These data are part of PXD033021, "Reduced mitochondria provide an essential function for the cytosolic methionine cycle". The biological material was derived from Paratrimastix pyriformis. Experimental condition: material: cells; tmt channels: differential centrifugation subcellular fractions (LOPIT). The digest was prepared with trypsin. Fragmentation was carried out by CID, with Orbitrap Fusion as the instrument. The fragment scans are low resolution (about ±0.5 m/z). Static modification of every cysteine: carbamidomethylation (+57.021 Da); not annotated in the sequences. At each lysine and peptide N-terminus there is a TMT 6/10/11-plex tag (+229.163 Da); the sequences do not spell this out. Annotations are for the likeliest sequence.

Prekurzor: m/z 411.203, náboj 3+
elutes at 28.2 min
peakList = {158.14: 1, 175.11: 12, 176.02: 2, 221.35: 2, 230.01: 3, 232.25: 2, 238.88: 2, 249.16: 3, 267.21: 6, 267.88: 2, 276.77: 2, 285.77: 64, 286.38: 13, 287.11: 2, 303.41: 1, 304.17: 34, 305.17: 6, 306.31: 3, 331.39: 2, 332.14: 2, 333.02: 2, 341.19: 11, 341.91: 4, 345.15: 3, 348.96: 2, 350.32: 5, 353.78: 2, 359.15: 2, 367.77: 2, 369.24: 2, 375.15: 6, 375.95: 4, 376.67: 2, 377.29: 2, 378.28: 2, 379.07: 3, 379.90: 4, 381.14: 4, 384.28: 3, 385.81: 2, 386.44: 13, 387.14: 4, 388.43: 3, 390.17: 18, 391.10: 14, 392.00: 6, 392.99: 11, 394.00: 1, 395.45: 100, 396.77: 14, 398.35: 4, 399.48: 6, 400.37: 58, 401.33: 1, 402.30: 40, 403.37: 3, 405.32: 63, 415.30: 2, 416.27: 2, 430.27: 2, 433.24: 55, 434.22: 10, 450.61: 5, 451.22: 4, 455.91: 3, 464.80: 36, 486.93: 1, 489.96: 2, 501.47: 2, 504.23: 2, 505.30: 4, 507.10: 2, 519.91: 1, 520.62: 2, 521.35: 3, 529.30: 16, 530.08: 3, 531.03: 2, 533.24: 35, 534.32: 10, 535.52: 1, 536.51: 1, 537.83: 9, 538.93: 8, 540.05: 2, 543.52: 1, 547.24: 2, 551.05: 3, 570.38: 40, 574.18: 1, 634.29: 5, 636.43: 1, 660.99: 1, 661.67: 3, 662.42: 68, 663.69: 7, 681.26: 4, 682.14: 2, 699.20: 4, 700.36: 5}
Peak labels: y1 +R 175.11, y2 +E 304.17, y3 +E 433.24, y4 +H 570.38, y4++ 285.77, y7++ +AME 451.22, b2 +TA 402.30, b3 +M 533.24, b4 +E 662.42, b5++ +H 400.37, b6++ +E 464.80, b7++ +E 529.30, y5-H2O++ 341.19, b2-H2O 384.28, a3 505.30, p-H2O+++ 405.32, b2 M+1 403.37, y3 M+1 434.22, b3 M+1 534.32
Peptide: TAMEHEER (confidence 0.99)
PTMs: only the fixed ones | Molecular formula: C47[13C]4H83N14[15N]O18S | Theoretical neutral mass: 1230.5866 Da | Intensity explained: 59% | Backbone bonds with an ion: 7 of 7 | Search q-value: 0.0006 | Protein match: Uncharacterized protein (PAPYR_10120, A0ABQ8UCE1) | Position in protein: 208-215 | Neutral mass: 1230.587 Da